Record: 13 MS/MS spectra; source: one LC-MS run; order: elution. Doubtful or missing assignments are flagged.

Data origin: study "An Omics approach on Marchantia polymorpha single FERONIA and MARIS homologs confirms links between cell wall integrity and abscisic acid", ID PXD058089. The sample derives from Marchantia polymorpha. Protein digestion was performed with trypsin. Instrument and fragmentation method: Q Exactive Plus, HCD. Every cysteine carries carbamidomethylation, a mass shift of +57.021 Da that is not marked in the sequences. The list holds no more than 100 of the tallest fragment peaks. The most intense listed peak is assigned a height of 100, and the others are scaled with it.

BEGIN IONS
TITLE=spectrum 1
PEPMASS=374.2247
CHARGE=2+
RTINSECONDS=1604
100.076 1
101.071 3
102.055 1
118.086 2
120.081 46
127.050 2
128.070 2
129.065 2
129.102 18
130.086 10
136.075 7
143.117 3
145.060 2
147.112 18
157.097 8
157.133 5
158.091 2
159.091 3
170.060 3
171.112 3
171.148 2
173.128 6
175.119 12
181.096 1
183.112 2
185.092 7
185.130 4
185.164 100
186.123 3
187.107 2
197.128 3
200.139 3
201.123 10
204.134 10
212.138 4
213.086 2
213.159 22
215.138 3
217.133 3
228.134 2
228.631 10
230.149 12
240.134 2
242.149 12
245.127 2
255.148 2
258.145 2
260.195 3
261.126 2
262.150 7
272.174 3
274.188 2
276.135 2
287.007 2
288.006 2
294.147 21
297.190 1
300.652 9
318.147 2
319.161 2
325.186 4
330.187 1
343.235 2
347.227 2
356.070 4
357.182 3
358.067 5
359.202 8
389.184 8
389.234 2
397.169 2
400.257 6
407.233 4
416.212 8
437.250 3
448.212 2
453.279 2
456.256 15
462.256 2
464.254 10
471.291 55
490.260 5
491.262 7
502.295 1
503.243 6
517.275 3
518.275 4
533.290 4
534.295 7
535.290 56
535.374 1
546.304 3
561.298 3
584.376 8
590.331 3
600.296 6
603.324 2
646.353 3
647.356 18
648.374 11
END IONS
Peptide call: VIAGIM(+15.99)K
Certainty: favoured, 75%
Close rivals: VLAGIM(+15.99)K (outside chance, 20%)
These differ only by I and L, which have the same mass.
Identified fragments, assuming the first:
147.112  y1
294.147  y2
407.233  y3
464.254  y4
535.290  y5
648.374  y6
213.159  b2
129.102  y1-H2O
130.086  y1-NH3
230.149  y2-CH4SO
276.135  y2-H2O
343.235  y3-CH4SO
400.257  y4-CH4SO
471.291  y5-CH4SO
584.376  y6-CH4SO
185.164  a2
242.149  internal-IAG
318.147  internal-GIM(+15.99)
389.184  internal-AGIM(+15.99)

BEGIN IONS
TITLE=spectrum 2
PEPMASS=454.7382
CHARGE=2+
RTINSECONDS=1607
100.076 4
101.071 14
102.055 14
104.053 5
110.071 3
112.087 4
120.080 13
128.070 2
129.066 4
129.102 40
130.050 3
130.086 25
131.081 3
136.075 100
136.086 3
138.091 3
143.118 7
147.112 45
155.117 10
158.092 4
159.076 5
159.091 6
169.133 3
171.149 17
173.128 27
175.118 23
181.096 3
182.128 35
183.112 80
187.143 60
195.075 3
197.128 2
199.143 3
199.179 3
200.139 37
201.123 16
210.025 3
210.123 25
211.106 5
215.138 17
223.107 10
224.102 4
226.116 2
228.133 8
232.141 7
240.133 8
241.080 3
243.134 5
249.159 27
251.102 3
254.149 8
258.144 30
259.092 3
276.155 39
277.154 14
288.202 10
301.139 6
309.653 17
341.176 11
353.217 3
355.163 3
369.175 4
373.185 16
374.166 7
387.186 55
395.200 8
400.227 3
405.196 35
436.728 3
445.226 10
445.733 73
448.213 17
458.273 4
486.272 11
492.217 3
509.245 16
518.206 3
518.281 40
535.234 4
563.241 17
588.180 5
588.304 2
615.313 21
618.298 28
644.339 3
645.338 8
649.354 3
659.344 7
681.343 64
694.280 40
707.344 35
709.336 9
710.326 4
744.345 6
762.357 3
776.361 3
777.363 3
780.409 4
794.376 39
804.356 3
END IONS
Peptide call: QVYIEEK
Certainty: secure, 99%
Mods: none
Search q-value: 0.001
Identified fragments:
147.112  y1
276.155  y2
405.196  y3
518.281  y4
681.343  y5
341.176  y5^2
780.409  y6
228.133  b2
762.357  b6
129.102  y1-H2O
130.086  y1-NH3
258.144  y2-H2O
387.186  y3-H2O
210.123  b2-H2O
211.106  b2-NH3
373.185  b3-H2O
374.166  b3-NH3
486.272  b4-H2O
615.313  b5-H2O
101.071  a1
200.139  a2
445.733  precursor-H2O^2
215.138  internal-IE-CO
241.080  internal-EE-H2O
243.134  internal-IE
249.159  internal-YI-CO
259.092  internal-EE
277.154  internal-YI
535.234  internal-YIEE
102.055  imm. E
136.075  imm. Y

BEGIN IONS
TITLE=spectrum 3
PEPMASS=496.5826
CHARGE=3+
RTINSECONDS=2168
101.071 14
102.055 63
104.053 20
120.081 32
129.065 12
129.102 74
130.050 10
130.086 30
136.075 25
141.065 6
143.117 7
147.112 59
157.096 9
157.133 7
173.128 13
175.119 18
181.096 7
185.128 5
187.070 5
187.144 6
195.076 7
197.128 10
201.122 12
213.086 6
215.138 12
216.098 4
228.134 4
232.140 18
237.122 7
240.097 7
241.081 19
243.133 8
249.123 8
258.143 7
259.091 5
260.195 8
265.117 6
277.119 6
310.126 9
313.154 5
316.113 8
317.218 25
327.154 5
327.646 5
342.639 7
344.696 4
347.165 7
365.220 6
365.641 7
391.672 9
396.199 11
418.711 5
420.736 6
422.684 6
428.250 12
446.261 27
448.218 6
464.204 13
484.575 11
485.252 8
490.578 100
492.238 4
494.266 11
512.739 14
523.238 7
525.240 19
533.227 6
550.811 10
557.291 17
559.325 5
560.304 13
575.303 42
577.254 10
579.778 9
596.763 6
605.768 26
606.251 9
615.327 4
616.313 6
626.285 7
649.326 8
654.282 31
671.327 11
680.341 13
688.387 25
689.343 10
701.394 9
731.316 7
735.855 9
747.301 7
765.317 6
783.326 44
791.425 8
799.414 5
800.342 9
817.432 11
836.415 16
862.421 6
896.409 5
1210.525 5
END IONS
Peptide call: QQREEELEEGLK
Certainty: secure, 99%
Mods: none
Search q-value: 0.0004
Taxon: Marchantia polymorpha
Identified fragments:
147.112  y1
260.195  y2
317.218  y3
446.261  y4
575.303  y5
688.387  y6
344.696  y6^2
817.432  y7
616.313  y10^2
680.341  y11^2
800.342  b6
129.102  y1-H2O
130.086  y1-NH3
428.250  y4-H2O
557.291  y5-H2O
799.414  y7-H2O
240.097  b2-NH3
396.199  b3-NH3
525.240  b4-NH3
654.282  b5-NH3
327.154  b5-H2O^2
327.646  b5-NH3^2
783.326  b6-NH3
391.672  b6-H2O^2
896.409  b7-NH3
448.218  b7-H2O^2
512.739  b8-H2O^2
577.254  b9-H2O^2
1210.525  b10-H2O
605.768  b10-H2O^2
101.071  a1
490.578  precursor-H2O^3
187.070  internal-EG
215.138  internal-EL-CO
241.081  internal-EE-H2O
243.133  internal-EL
259.091  internal-EE
316.113  internal-EEG
102.055  imm. E

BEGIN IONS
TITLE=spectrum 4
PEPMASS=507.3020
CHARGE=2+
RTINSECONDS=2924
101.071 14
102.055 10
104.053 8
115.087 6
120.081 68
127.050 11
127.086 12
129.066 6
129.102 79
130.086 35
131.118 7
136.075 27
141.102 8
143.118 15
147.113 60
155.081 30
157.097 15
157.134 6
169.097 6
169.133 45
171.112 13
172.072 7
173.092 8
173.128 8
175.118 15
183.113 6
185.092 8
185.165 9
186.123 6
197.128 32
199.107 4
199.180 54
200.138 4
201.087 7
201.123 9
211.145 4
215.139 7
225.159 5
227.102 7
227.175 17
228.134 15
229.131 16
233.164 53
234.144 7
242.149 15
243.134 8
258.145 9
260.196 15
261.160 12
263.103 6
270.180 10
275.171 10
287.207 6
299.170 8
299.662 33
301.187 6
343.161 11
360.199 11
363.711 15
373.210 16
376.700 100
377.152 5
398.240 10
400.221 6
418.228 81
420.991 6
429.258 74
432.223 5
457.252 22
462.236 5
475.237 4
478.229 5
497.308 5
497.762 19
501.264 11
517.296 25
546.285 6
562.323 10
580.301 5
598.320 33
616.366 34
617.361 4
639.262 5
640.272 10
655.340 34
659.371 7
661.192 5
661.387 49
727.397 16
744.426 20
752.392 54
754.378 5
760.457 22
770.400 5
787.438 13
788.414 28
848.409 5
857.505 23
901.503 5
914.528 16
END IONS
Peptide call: VGLQVVPSSK
Certainty: secure, 99%
Mods: none
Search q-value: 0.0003
Taxon: Marchantia polymorpha
Identified fragments:
147.113  y1
234.144  y2
418.228  y4
517.296  y5
616.366  y6
744.426  y7
857.505  y8
429.258  y8^2
914.528  y9
157.097  b2
270.180  b3
398.240  b4
497.308  b5
130.086  y1-NH3
400.221  y4-H2O
727.397  y7-NH3
363.711  y7-H2O^2
129.102  a2
299.170  internal-GLQ
101.071  imm. Q

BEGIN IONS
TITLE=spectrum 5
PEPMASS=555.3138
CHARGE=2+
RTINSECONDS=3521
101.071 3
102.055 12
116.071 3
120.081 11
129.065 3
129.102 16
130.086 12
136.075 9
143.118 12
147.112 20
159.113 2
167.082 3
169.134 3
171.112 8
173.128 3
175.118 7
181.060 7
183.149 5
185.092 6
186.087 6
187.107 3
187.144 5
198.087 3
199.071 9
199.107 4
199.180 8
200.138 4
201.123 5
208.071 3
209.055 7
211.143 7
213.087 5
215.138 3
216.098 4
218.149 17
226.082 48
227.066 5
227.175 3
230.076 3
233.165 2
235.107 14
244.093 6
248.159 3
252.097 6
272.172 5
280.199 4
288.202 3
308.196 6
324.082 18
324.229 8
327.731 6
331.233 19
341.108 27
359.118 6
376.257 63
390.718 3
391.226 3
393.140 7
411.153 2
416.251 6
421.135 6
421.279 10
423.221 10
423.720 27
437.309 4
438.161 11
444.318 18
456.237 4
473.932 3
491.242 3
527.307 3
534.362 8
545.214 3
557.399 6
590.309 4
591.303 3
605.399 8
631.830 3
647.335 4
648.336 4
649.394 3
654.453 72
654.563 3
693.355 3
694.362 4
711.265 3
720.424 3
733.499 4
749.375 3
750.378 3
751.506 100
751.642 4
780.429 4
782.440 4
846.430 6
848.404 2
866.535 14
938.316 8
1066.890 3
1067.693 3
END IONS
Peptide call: ENDPPIILAK
Certainty: secure, 99%
Mods: none
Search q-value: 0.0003
Identified fragments:
147.112  y1
218.149  y2
331.233  y3
444.318  y4
557.399  y5
654.453  y6
327.731  y6^2
751.506  y7
376.257  y7^2
866.535  y8
244.093  b2
359.118  b3
129.102  y1-H2O
130.086  y1-NH3
200.138  y2-H2O
201.123  y2-NH3
226.082  b2-H2O
227.066  b2-NH3
341.108  b3-H2O
438.161  b4-H2O
102.055  a1
216.098  a2
183.149  internal-PI-CO
185.092  internal-DP-CO
199.180  internal-II-CO
211.143  internal-PI
213.087  internal-DP
227.175  internal-II
230.076  internal-ND
308.196  internal-PPI
324.229  internal-PII
421.279  internal-PPII
423.221  internal-DPPI
437.309  internal-PIIL
534.362  internal-PPIIL
605.399  internal-PPIILA

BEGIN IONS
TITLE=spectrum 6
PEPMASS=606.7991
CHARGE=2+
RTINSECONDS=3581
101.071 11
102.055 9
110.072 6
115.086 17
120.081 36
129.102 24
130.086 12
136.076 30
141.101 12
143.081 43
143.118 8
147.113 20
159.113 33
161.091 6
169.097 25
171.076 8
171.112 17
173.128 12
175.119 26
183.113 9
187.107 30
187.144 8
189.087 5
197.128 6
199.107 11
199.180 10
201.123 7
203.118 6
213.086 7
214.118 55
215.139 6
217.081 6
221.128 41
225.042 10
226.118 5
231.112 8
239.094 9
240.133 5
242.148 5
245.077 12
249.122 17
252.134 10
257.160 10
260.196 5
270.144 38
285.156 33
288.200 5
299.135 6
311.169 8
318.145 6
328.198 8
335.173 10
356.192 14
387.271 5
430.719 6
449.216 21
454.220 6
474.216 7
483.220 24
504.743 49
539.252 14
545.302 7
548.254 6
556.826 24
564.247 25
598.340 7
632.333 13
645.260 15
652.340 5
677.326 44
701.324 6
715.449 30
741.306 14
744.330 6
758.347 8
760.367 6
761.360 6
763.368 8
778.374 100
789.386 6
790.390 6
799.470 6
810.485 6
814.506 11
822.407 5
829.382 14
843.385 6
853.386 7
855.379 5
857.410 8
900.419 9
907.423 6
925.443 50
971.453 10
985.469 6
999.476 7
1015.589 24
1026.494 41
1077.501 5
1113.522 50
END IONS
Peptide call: VSTFTLDNGMK
Certainty: secure, 99%
Mods: none
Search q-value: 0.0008
Identified fragments:
147.113  y1
335.173  y3
449.216  y4
564.247  y5
677.326  y6
778.374  y7
925.443  y8
1026.494  y9
1113.522  y10
187.107  b2
129.102  y1-H2O
130.086  y1-NH3
318.145  y3-NH3
760.367  y7-H2O
907.423  y8-H2O
454.220  y8-H2O^2
504.743  y9-H2O^2
548.254  y10-H2O^2
169.097  b2-H2O
270.144  b3-H2O
159.113  a2
161.091  internal-ST-CO
171.076  internal-ST-H2O
187.144  internal-TL-CO
189.087  internal-ST
197.128  internal-TL-H2O
215.139  internal-TL
221.128  internal-TF-CO
231.112  internal-TF-H2O
249.122  internal-TF
120.081  imm. F

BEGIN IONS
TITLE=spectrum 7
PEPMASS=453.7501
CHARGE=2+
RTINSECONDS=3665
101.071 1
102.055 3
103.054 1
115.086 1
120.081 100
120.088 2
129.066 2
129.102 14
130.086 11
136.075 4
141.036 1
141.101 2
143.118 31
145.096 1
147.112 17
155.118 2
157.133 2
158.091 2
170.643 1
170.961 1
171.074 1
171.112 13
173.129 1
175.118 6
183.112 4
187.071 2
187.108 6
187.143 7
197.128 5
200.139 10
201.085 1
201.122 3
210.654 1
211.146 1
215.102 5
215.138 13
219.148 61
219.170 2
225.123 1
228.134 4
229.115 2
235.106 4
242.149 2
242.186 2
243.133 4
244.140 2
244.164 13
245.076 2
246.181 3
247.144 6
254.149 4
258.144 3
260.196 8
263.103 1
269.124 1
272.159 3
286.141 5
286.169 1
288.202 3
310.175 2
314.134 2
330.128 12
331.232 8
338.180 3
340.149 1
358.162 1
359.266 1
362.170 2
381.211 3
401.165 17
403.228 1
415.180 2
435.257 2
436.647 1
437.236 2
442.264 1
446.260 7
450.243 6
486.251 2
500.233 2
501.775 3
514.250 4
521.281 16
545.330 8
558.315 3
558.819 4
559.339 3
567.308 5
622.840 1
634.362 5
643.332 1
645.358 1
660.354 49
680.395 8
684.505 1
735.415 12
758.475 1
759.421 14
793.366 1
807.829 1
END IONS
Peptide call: FVDVDALK
Certainty: secure, 99%
Mods: none
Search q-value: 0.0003
Identified fragments:
147.112  y1
260.196  y2
331.232  y3
446.260  y4
545.330  y5
660.354  y6
759.421  y7
247.144  b2
362.170  b3
129.102  y1-H2O
130.086  y1-NH3
242.186  y2-H2O
643.332  y6-NH3
219.148  a2
187.071  internal-DA
187.108  internal-VD-CO
215.102  internal-VD
286.141  internal-VDA
330.128  internal-DVD
401.165  internal-DVDA
120.081  imm. F
Likely co-fragmented peptide: AVTLAGFAR/2 at m/z 453.26, with b2 171.112, y1 175.118, b3 272.159, y4 450.243, y5 521.281, y6 634.362, y7 735.415

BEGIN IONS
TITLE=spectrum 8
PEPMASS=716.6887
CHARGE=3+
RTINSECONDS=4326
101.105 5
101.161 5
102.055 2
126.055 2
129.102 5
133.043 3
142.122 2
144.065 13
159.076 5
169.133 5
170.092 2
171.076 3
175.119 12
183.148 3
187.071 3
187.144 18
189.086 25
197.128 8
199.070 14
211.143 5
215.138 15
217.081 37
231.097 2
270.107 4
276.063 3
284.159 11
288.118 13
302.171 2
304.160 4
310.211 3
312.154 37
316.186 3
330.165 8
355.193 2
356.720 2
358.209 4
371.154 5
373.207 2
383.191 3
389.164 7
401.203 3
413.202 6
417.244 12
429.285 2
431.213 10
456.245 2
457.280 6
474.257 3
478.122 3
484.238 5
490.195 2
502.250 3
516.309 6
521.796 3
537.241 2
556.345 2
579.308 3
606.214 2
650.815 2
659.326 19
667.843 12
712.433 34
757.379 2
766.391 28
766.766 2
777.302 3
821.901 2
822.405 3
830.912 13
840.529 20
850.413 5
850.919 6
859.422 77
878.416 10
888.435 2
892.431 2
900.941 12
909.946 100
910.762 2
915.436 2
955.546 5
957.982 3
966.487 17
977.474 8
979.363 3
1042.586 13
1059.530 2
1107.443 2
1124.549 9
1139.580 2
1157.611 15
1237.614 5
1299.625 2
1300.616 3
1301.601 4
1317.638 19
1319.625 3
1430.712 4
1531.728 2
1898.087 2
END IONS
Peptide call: DTITGETLCDSDKPVVLER
Certainty: secure, 99%
Mods: only the fixed ones
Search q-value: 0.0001
Taxon: Marchantia polymorpha
Identified fragments:
175.119  y1
304.160  y2
417.244  y3
516.309  y4
712.433  y6
356.720  y6^2
840.529  y7
955.546  y8
1042.586  y9
521.796  y9^2
1157.611  y10
579.308  y10^2
1317.638  y11
659.326  y11^2
766.391  y13^2
830.912  y14^2
859.422  y15^2
909.946  y16^2
966.487  y17^2
217.081  b2
330.165  b3
431.213  b4
1299.625  y11-H2O
1300.616  y11-NH3
650.815  y11-NH3^2
757.379  y13-H2O^2
821.901  y14-H2O^2
822.405  y14-NH3^2
850.413  y15-H2O^2
900.941  y16-H2O^2
957.982  y17-NH3^2
199.070  b2-H2O
312.154  b3-H2O
413.202  b4-H2O
189.086  a2
302.171  a3
159.076  internal-TG
187.071  internal-GE
187.144  internal-TI-CO
215.138  internal-TI
231.097  internal-ET
270.107  internal-TGE-H2O
276.063  internal-CD
288.118  internal-TGE
316.186  internal-TIT
373.207  internal-TITG
389.164  internal-TGET
401.203  internal-ITGE
478.122  internal-CDSD
490.195  internal-TLCD
101.105  imm. K
102.055  imm. E
133.043  imm. C(cam)
850.919  y15-H2O^2+i
Likely co-fragmented peptide: VPLFVGSTEEVEK/2 at m/z 717.38, with b2 197.128, b3 310.211, b4 457.280, b5 556.345, y9 977.474, b10 1059.530, y10 1124.549

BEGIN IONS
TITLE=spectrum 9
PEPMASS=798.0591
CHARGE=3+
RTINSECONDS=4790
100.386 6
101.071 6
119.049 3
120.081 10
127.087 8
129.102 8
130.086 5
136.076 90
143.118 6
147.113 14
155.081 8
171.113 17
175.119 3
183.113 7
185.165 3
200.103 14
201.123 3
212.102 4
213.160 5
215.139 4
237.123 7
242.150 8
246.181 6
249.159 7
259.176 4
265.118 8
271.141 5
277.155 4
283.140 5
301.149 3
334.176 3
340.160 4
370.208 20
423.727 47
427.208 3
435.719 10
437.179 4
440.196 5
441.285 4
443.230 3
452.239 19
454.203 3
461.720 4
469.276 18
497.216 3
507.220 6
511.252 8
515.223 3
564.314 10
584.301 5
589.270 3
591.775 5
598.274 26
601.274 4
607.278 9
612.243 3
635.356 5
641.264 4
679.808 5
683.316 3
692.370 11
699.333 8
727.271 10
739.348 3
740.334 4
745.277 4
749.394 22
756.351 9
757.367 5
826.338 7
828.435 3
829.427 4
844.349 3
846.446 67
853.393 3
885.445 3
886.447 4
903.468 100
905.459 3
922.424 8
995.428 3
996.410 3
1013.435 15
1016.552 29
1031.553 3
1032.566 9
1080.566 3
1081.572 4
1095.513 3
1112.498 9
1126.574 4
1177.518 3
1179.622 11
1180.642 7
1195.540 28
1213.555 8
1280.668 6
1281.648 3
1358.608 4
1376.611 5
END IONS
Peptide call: VAAQVDDGPCVTYIGPGGAGNFVK
Certainty: secure, 99%
Mods: only the fixed ones
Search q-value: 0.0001
Taxon: Marchantia polymorpha
Identified fragments:
147.113  y1
246.181  y2
564.314  y5
635.356  y6
692.370  y7
749.394  y8
846.446  y9
423.727  y9^2
903.468  y10
452.239  y10^2
1016.552  y11
1179.622  y12
1280.668  y13
171.113  b2
242.150  b3
370.208  b4
469.276  b5
584.301  b6
699.333  b7
756.351  b8
1013.435  b10
1112.498  b11
1213.555  b12
1376.611  b13
129.102  y1-H2O
130.086  y1-NH3
829.427  y9-NH3
886.447  y10-NH3
995.428  b10-H2O
996.410  b10-NH3
1195.540  b12-H2O
1358.608  b13-H2O
143.118  a2
441.285  a5
127.087  internal-GP-CO
155.081  internal-GP
183.113  internal-VT-H2O
200.103  internal-AQ
201.123  internal-VT
212.102  internal-GPG
237.123  internal-TY-CO
249.159  internal-YI-CO
265.118  internal-TY
271.141  internal-AAQ
277.155  internal-YI
283.140  internal-PGGA
334.176  internal-YIG
340.160  internal-PGGAG
454.203  internal-PGGAGN
101.071  imm. Q
120.081  imm. F
136.076  imm. Y

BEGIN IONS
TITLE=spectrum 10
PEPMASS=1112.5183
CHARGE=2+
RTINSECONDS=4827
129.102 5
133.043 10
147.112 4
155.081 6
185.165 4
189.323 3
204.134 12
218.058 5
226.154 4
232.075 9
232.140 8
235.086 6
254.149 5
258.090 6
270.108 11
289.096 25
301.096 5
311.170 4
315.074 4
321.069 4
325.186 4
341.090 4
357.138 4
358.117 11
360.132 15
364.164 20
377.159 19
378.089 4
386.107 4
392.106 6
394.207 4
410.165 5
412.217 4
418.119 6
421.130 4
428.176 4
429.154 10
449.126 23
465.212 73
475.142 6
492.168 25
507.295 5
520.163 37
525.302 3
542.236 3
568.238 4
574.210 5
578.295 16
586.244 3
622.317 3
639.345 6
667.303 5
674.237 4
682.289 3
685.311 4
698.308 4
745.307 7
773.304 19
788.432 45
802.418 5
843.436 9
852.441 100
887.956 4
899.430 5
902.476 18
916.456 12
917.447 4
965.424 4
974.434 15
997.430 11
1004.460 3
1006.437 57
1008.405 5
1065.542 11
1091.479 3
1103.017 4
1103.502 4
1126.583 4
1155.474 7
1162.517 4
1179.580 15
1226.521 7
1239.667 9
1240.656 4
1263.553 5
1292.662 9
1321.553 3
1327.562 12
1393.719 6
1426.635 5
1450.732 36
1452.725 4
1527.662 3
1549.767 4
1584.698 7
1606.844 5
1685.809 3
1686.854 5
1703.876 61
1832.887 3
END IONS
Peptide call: ACCGAPGVGTLNYNPLITCGK with an M+1 precursor
Certainty: probable, 90%
Mods: only the fixed ones
Identified fragments:
147.112  y1
204.134  y2
364.164  y3
465.212  y4
578.295  y5
788.432  y7
902.476  y8
1065.542  y9
1179.580  y10
1292.662  y11
1393.719  y12
1450.732  y13
1703.876  y16
852.441  y16^2
887.956  y17^2
232.075  b2
392.106  b3
449.126  b4
520.163  b5
674.237  b7
773.304  b8
1321.553  b13
129.102  y1-H2O
1686.854  y16-NH3
843.436  y16-H2O^2
421.130  a4
492.168  a5
745.307  a8
1103.017  precursor-H2O^2
1103.502  precursor-NH3^2
155.081  internal-PG
218.058  internal-CG
254.149  internal-PGV
289.096  internal-CGA
311.170  internal-PGVG
321.069  internal-CC
325.186  internal-NPL
378.089  internal-CCG
412.217  internal-PGVGT
525.302  internal-PGVGTL
133.043  imm. C(cam)

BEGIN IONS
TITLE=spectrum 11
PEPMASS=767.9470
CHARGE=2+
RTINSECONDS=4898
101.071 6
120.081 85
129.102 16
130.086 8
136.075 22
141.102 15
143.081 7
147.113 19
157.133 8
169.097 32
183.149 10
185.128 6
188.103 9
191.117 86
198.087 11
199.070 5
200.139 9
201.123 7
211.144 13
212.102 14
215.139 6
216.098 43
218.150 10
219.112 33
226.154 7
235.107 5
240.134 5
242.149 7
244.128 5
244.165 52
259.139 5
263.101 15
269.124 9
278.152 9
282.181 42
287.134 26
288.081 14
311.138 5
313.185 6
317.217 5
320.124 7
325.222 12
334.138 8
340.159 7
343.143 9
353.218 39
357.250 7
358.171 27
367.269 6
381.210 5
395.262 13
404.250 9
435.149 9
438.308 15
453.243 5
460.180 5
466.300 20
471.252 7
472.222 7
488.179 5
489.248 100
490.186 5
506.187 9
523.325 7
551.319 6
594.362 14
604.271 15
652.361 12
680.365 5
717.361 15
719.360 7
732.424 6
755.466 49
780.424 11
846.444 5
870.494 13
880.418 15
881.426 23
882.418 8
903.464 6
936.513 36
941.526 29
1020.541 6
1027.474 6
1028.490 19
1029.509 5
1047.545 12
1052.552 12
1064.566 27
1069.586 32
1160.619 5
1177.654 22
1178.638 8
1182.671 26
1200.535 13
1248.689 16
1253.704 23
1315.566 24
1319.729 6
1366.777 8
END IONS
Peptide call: APLALQADPSLTLPK
Certainty: secure, 99%
Mods: none
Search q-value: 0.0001
Taxon: Marchantia polymorpha
Identified fragments:
147.113  y1
244.165  y2
357.250  y3
755.466  y7
870.494  y8
941.526  y9
1069.586  y10
1182.671  y11
1253.704  y12
732.424  y14^2
169.097  b2
282.181  b3
353.218  b4
466.300  b5
594.362  b6
780.424  b8
1178.638  b12
129.102  y1-H2O
130.086  y1-NH3
226.154  y2-H2O
1052.552  y10-NH3
1160.619  b12-H2O
141.102  a2
325.222  a4
438.308  a5
313.185  internal-ALQ
395.262  internal-PLAL
523.325  internal-PLALQ
101.071  imm. Q
Likely co-fragmented peptide: NTAALQGNITFSVAK/2 at m/z 767.91, with b2 216.098, y2 218.150, b3 287.134, y3 317.217, b4 358.171, y4 404.250, b5 471.252, y5 551.319, y6 652.361, y9 936.513, y10 1064.566, y11 1177.654, y12 1248.689, y13 1319.729

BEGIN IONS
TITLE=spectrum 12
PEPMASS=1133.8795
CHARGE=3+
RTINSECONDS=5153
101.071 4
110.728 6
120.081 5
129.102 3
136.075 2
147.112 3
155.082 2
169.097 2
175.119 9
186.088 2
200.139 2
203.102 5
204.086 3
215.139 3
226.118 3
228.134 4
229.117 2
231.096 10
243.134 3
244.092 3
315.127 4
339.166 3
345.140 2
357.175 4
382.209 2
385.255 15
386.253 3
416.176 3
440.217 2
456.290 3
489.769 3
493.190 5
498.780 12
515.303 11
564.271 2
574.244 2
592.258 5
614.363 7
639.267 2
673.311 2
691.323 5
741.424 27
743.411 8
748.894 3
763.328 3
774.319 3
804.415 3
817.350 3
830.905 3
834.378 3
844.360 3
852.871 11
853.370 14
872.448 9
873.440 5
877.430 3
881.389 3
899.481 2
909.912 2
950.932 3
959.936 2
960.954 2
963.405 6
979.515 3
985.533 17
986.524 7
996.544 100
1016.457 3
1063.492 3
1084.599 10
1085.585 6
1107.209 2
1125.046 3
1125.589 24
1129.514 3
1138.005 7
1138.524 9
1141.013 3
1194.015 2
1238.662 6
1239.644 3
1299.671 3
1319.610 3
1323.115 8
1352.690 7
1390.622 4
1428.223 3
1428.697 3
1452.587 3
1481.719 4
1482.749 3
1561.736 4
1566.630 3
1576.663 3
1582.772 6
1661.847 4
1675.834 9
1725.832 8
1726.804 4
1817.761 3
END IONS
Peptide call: DKGDVTM(+15.99)AEGEQLENALTENLEPGTPSTAPIR
Certainty: secure, 99%
Mods: oxidation on M7
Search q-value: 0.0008
Taxon: Marchantia polymorpha
Identified fragments:
175.119  y1
385.255  y3
456.290  y4
741.424  y7
899.481  y9
996.544  y10
498.780  y10^2
1125.589  y11
1238.662  y12
416.176  b4
763.328  b7
963.405  b9
639.267  b12^2
1390.622  b13
817.350  b15^2
852.871  b16^2
959.936  b18^2
979.515  y10-NH3
489.769  y10-H2O^2
226.118  b2-H2O
844.360  b16-NH3^2
950.932  b18-H2O^2
1129.514  b21-NH3^2
1194.015  b22-NH3^2
155.082  internal-PG
169.097  internal-AP
186.088  internal-NA
200.139  internal-NL-CO
203.102  internal-TE-CO
215.139  internal-LT
228.134  internal-NL
231.096  internal-TE
243.134  internal-LE
244.092  internal-EN
315.127  internal-GEQ
339.166  internal-LEN-H2O
345.140  internal-TEN
357.175  internal-LEN
101.071  imm. Q
853.370  b16^2+i

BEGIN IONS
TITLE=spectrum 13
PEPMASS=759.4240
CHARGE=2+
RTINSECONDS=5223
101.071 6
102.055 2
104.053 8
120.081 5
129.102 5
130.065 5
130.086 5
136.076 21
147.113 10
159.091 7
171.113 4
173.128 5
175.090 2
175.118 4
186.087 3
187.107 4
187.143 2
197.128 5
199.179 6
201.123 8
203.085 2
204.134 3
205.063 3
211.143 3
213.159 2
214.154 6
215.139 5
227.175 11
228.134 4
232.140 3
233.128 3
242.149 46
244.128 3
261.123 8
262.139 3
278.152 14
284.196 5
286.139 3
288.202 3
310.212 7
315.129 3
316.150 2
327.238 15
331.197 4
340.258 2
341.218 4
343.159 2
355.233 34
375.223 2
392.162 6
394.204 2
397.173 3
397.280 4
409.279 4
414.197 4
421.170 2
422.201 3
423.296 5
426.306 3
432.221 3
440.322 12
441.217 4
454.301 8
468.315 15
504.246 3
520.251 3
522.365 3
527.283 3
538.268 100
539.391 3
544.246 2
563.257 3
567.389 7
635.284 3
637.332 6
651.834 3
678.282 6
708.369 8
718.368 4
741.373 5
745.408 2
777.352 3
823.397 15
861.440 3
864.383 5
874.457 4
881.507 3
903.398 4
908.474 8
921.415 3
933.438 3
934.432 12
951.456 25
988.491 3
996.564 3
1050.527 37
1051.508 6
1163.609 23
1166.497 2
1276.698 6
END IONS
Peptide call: AGILLVQDAVPYMK
Certainty: secure, 99%
Mods: none
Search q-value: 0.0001
Identified fragments:
147.113  y1
278.152  y2
441.217  y3
538.268  y4
637.332  y5
708.369  y6
823.397  y7
951.456  y8
1050.527  y9
1163.609  y10
1276.698  y11
242.149  b3
355.233  b4
468.315  b5
567.389  b6
881.507  b9
129.102  y1-H2O
130.086  y1-NH3
261.123  y2-NH3
934.432  y8-NH3
101.071  a2
214.154  a3
327.238  a4
440.322  a5
539.391  a6
171.113  internal-GI
197.128  internal-VP
199.179  internal-IL-CO
213.159  internal-LV
227.175  internal-IL
228.134  internal-VQ
284.196  internal-GIL
286.139  internal-DAV
315.129  internal-QDA
340.258  internal-ILL
341.218  internal-LVQ
343.159  internal-VQD
392.162  internal-PYM
397.280  internal-GILL
414.197  internal-VQDA
454.301  internal-LLVQ
104.053  imm. M
136.076  imm. Y